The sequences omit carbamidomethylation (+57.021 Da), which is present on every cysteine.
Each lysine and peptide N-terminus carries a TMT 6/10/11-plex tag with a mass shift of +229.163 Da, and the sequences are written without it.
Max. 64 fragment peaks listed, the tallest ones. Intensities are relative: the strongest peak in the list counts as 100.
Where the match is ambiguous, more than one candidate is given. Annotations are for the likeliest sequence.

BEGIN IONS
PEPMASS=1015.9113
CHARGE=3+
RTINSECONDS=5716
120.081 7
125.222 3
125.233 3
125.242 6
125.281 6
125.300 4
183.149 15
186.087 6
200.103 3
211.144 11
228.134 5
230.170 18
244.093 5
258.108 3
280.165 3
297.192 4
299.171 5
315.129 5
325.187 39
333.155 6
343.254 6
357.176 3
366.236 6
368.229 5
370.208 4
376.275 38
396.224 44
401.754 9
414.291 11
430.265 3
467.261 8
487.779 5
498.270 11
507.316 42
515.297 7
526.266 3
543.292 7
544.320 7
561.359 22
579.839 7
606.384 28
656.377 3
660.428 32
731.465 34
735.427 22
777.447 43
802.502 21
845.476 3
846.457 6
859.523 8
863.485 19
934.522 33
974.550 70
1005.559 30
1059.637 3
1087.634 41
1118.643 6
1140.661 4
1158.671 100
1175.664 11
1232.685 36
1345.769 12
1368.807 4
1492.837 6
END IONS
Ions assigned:
ion	m/z
y1	376.28
y2	507.32
y3	606.38
y4	735.43
y5	863.49
y6	934.52
y7	1005.56
y8	1118.64
y9	1175.66
y10	1232.69
y11	1345.77
y12	1492.84
b1	343.25
b2	414.29
b3	561.36
b4	660.43
b5	731.47
b6	802.50
b7	859.52
b8	974.55
b9	1087.63
b10	1158.67
b12	1368.81
y5-H2O	845.48
y5-NH3	846.46
b10-H2O	1140.66
a9	1059.64
internal PI-CO	183.15
internal NA	186.09
internal AQ	200.10
internal PI	211.14
internal IN	228.13
internal AGD	244.09
internal QE	258.11
internal INA	299.17
internal AAGD	315.13
internal PIN	325.19
internal NAF	333.16
internal QEV	357.18
internal APIN	396.22
internal PINAF	543.29
internal PINAFI	656.38
imm F	120.08
cleaved tag	230.17
Sequence: LAFVAAGDLAPINAFIGGLAAQEVMK
Confidence in the match: confident
Mods: only the fixed ones
Chemical formula: C135[13C]8H231N31[15N]2O37S
Error: -0.6 ppm
Bonds covered: 23 of 25
Protein: E1 ubiquitin-activating enzyme (uba1, A0A8C5C4J7)
Organism: Gadus morhua

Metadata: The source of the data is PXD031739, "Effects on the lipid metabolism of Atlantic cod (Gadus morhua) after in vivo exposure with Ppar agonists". Species: Gadus morhua. Juvenile male Atlantic cod were injected with the Ppar agonists WY-14,643 or GW501516 at low and high dose, or with solvent control. Liver proteomics with TMT 10-plex labelling was used to study effects on lipid metabolism. The sample: material: liver. The proteins were cleaved with trypsin. Mass spectrometer Q Exactive, fragmentation HCD.